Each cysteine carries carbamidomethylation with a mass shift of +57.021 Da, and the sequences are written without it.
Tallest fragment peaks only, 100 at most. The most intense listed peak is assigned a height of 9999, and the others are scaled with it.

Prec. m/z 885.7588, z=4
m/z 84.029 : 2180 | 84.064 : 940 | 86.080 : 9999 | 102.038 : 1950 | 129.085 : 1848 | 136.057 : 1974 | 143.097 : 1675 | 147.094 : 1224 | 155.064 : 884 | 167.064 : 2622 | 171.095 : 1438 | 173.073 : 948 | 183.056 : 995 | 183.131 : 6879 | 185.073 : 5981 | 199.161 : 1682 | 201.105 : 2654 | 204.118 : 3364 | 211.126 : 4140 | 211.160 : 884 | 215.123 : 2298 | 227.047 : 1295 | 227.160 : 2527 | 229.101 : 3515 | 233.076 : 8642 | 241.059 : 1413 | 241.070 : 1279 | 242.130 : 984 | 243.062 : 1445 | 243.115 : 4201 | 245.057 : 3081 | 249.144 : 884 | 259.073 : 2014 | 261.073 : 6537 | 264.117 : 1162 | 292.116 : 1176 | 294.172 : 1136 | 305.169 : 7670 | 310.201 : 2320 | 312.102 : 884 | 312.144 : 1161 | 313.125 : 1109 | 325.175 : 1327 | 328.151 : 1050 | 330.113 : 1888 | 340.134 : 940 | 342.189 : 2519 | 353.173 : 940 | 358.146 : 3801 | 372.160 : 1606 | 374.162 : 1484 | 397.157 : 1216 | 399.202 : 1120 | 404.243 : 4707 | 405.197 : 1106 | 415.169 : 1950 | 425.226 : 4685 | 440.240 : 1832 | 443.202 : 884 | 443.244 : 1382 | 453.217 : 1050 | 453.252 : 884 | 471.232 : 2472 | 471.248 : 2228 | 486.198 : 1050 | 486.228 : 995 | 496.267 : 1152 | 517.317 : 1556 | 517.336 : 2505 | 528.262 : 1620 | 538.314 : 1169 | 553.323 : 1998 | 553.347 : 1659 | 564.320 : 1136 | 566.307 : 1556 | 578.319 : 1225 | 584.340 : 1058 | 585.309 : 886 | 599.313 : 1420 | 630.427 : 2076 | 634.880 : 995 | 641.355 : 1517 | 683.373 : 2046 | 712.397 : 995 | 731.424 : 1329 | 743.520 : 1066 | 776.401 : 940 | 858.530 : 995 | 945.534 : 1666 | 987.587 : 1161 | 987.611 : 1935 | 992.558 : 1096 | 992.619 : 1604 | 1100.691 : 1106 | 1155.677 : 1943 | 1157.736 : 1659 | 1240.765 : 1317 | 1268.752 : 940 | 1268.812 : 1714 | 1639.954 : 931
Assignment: EMLPIVDKPTIQYIIEEAVEAGIEDIIIVTGK
Est. probability: 55%
Other contenders: none found
Observed mass: 3539.006 Da
Peaks accounted for: 404.24 -> y4, 517.34 -> y5, 630.43 -> y6, 858.53 -> y8, 987.59 -> y9, 471.23 -> b4, 683.37 -> b6, 453.22 -> b4-H2O, 566.31 -> b5-H2O

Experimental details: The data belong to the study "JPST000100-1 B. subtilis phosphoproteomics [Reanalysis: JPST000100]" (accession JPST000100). The sample was obtained from Bacillus subtilis. The sample: extract: phosphopeptide enrichment. enzyme=trypsin. Tandem mass spectra were obtained on TripleTOF 5600.